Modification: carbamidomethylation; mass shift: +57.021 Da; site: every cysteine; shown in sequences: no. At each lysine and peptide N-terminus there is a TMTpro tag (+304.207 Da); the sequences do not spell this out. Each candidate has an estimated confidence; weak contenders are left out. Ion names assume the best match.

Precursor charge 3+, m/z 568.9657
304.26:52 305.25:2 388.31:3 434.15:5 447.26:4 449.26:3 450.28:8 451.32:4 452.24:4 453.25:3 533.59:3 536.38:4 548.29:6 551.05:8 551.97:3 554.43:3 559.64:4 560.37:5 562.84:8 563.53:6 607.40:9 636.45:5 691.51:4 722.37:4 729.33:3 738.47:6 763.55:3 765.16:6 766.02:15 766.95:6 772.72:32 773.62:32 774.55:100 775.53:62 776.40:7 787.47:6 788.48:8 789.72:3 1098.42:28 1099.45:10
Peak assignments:
607.40	y2 +KR
304.26	y2 2+
636.45	y8 2+
434.15	b1 +E
548.29	b2 +N
1098.42	b7
766.02	b8 2+ +K
562.84	parent-H2O 3+
1099.45	b7 iso1
Sequences that fit:
- ENSSCTDKR (95%)
Error: -0.3 ppm
Intensity explained: 28%
Bonds covered: 4 of 8
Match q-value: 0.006
Organism: Homo sapiens
Residues whose order the peaks leave open: S3-D7

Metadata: Organism of origin: Homo sapiens. Cleaved with trypsin. MS2 spectra: CID, acquired on Q Exactive HF. MS2 resolution: low (0.5 m/z tolerance).